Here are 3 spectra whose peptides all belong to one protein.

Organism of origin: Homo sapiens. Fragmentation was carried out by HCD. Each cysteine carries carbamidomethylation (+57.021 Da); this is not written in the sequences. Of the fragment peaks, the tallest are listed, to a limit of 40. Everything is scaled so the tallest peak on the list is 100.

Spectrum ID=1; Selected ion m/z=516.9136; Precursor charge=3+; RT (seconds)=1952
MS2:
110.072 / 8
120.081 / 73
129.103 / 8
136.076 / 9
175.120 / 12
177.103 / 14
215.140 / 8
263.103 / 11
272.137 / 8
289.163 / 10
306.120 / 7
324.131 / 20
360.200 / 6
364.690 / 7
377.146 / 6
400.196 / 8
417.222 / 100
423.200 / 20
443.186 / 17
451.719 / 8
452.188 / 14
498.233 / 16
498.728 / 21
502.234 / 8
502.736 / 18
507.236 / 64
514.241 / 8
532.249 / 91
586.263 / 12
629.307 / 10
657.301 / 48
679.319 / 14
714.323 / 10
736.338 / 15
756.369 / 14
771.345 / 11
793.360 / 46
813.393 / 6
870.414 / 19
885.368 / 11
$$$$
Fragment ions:
| m/z | ion |
|---|---|
| 175.120 | y1 +R |
| 289.163 | y2 +N |
| 360.200 | y3 +A |
| 417.222 | y4 +G |
| 532.249 | y5 +D |
| 679.319 | y6 +F |
| 736.338 | y7 +G |
| 793.360 | y8 +G |
| 324.131 | b3 +GEH |
| 423.200 | b4 +V |
| 586.263 | b5 +Y |
| 657.301 | b6 +A |
| 756.369 | b7 +V |
| 813.393 | b8 +G |
| 870.414 | b9 +G |
| 272.137 | y2-17 |
| 400.196 | y4-17 |
| 514.241 | y5-18 |
| 306.120 | b3-18 |
| 629.307 | a6 |
| 263.103 | int. FD |
| 377.146 | int. GGFD |
| 110.072 | imm(H) |
| 120.081 | imm(F) |
| 136.076 | imm(Y) |
Peptide: GEHVYAVGGFDGANR 0.99

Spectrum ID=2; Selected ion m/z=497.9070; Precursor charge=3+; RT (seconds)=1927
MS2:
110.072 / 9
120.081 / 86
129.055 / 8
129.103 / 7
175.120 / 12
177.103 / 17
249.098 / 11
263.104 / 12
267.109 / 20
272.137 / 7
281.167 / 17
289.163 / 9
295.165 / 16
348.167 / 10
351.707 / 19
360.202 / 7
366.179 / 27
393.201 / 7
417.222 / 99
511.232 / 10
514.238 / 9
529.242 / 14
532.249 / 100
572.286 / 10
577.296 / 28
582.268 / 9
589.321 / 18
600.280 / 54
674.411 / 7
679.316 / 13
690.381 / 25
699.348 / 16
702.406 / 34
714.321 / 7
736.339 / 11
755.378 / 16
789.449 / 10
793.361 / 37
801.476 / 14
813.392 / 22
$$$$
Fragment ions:
| m/z | ion |
|---|---|
| 175.120 | y1 +R |
| 289.163 | y2 +N |
| 360.202 | y3 +A |
| 417.222 | y4 +G |
| 532.249 | y5 +D |
| 679.316 | y6 +F |
| 736.339 | y7 +G |
| 793.361 | y8 +G |
| 267.109 | b2 +EH |
| 366.179 | b3 +V |
| 529.242 | b4 +Y |
| 600.280 | b5 +A |
| 699.348 | b6 +V |
| 813.392 | b8 +GG |
| 272.137 | y2-17 |
| 514.238 | y5-18 |
| 249.098 | b2-18 |
| 348.167 | b3-18 |
| 511.232 | b4-18 |
| 582.268 | b5-18 |
| 572.286 | a5 |
| 263.104 | int. FD |
| 110.072 | imm(H) |
| 120.081 | imm(F) |
Peptide: EHVYAVGGFDGANR 0.99

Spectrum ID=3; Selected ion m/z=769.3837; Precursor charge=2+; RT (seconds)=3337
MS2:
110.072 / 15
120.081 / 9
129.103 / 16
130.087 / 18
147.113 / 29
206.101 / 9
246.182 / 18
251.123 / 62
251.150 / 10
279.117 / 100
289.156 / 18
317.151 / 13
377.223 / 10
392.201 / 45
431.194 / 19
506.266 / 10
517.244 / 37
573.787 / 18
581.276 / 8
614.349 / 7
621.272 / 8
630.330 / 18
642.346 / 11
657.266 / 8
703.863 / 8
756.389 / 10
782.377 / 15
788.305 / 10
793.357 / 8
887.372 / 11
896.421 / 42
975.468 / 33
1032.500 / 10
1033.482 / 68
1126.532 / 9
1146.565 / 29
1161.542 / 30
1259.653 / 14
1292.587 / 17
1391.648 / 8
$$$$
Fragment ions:
| m/z | ion |
|---|---|
| 147.113 | y1 +K |
| 246.182 | y2 +V |
| 377.223 | y3 +M |
| 506.266 | y4 +E |
| 782.377 | y6 +FE |
| 896.421 | y7 +N |
| 1033.482 | y8 +H |
| 517.244 | y8^2 |
| 1146.565 | y9 +L |
| 573.787 | y9^2 |
| 1259.653 | y10 +I |
| 630.330 | y10^2 |
| 703.863 | y11^2 +F |
| 279.117 | b2 +MF |
| 392.201 | b3 +I |
| 642.346 | b5 +LH |
| 756.389 | b6 +N |
| 1032.500 | b8 +FE |
| 1161.542 | b9 +E |
| 581.276 | b9^2 |
| 1292.587 | b10 +M |
| 1391.648 | b11 +V |
| 129.103 | y1-18 |
| 130.087 | y1-17 |
| 251.123 | a2 |
| 614.349 | a5 |
| 251.150 | int. LH |
| 110.072 | imm(H) |
| 120.081 | imm(F) |
Peptide: MFILHNFEEMVK 0.99

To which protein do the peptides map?
Kelch-like protein 10 (KLHL10, Q6JEL2).

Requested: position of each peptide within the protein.
MFILHNFEEMVK (162-173), GEHVYAVGGFDGANR (479-493), EHVYAVGGFDGANR (480-493).

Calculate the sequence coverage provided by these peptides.
They account for 27 of the protein's 608 residues (4%).